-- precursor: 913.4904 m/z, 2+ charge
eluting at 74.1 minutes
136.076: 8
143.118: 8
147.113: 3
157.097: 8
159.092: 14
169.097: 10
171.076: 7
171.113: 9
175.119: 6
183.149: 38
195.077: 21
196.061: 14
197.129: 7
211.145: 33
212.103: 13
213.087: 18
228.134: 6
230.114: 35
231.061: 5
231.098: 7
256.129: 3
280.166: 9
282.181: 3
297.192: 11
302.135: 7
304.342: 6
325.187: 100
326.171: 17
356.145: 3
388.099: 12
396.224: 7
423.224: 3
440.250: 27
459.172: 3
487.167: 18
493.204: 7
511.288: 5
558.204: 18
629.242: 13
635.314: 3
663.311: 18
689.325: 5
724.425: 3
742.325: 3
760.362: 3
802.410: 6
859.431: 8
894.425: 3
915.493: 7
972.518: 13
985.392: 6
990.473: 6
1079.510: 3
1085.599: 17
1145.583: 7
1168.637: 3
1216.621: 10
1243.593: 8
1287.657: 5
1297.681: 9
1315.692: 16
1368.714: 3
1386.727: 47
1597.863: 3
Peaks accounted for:
143.118 → a2
171.113 → b2
212.103 → y2-H2O
213.087 → y2-NH3
230.114 → y2
282.181 → int(APL)
302.135 → int(TEA)
325.187 → y3-H2O
326.171 → y3-NH3
356.145 → int(PEE)
396.224 → int(APLN)
423.224 → y4-NH3
440.250 → y4
493.204 → int(PEEH)
511.288 → y5
635.314 → a6
663.311 → b6
689.325 → int(PEEHPV)
760.362 → b7
859.431 → b8
972.518 → b9
1085.599 → b10
1168.637 → b11-H2O
1297.681 → b12-H2O
1315.692 → b12
1368.714 → b13-H2O
1386.727 → b13
Putative peptide: VAPEEHPVLLTEAPLNP, 0.99
Molecular formula: C83H132N20O26 | Matched intensity: 54% | Cleavages seen: 9 of 16 | Neutral mass: 1824.966 Da | Termini: one end was not made by the enzyme | Order not fixed by the main ion series: V1-A2, P3-H6, T11-E12, P14-L15, N16-P17

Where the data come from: The enzyme used for digestion was trypsin. The peptides were measured on Q Exactive.